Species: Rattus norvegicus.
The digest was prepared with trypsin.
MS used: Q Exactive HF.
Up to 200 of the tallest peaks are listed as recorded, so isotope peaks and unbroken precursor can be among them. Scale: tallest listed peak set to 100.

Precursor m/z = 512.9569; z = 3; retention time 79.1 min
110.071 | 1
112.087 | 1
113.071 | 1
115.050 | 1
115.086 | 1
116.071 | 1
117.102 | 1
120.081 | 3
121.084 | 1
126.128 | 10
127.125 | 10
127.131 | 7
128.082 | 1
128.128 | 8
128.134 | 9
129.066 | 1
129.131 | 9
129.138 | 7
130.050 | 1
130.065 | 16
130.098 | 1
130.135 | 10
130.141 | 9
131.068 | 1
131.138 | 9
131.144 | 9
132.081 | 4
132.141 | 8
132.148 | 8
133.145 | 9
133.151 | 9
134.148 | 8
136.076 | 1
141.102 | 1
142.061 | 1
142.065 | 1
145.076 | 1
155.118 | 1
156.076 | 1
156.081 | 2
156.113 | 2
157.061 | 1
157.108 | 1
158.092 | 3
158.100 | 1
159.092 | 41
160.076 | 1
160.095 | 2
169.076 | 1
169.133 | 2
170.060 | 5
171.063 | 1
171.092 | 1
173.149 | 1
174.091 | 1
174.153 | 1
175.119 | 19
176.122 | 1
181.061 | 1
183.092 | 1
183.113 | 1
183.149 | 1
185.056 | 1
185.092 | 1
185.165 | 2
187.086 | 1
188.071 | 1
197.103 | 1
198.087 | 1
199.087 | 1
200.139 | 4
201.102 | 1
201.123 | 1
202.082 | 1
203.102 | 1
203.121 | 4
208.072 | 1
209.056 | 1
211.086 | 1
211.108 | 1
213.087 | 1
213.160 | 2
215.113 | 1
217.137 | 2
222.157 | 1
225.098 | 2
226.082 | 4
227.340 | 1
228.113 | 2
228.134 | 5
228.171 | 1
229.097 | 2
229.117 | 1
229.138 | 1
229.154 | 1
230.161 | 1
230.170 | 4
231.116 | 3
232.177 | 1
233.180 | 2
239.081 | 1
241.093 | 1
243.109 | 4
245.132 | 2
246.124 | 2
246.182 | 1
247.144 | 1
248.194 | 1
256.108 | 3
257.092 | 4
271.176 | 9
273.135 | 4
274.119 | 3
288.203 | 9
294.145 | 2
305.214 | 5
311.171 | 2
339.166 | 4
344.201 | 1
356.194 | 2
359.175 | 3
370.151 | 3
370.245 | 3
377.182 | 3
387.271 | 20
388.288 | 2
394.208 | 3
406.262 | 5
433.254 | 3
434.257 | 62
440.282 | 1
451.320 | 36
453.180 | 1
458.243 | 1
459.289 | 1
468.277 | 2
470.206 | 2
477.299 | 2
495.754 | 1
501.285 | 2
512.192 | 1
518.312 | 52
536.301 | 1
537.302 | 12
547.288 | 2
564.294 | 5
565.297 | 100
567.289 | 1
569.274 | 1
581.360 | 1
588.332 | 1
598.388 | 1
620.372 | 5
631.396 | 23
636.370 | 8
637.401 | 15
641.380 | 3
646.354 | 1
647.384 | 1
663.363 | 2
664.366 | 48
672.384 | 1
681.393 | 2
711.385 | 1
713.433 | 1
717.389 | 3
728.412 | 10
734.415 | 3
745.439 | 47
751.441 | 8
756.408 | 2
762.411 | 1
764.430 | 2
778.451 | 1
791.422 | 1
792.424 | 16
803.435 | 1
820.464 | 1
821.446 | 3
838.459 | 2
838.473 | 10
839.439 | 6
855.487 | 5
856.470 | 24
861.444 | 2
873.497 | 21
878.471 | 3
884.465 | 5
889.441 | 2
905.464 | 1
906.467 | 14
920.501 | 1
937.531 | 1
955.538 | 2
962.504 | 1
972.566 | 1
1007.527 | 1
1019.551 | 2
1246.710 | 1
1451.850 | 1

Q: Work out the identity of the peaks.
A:
175.12 y1
288.20 y2
387.27 y3
518.31 y4
631.40 y5
745.44 y6
873.50 y7
972.57 y8
434.26 b1
565.30 b2
664.37 b3
792.42 b4
906.47 b5
1019.55 b6
157.11 y1-H2O
158.09 y1-NH3
271.18 y2-NH3
370.25 y3-NH3
501.29 y4-NH3
728.41 y6-NH3
856.47 y7-NH3
955.54 y8-NH3
547.29 b2-H2O
646.35 b3-H2O
889.44 b5-NH3
406.26 a1
537.30 a2
636.37 a3
764.43 a4
878.47 a5
185.17 internal-VL-CO
200.14 internal-VQ-CO
203.12 internal-MV-CO
213.16 internal-VL
215.11 internal-QN-CO
217.14 internal-LM-CO
228.13 internal-VQ
231.12 internal-MV
243.11 internal-QN
245.13 internal-LM
344.20 internal-LMV
356.19 internal-QNL
359.18 internal-MVQ
458.24 internal-NLMV
112.09 immonium R-NH3
305.21 intact tag
126.13 reporter ion
127.13 reporter ion
127.13 reporter ion
128.13 reporter ion
128.13 reporter ion
129.13 reporter ion
129.14 reporter ion
130.14 reporter ion
130.14 reporter ion
131.14 reporter ion
131.14 reporter ion
132.14 reporter ion
132.15 reporter ion
133.15 reporter ion
133.15 reporter ion
134.15 reporter ion
176.12 y1 isotope

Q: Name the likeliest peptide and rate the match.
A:
- [TMTpro]-EMVQNLMVLR (0.99)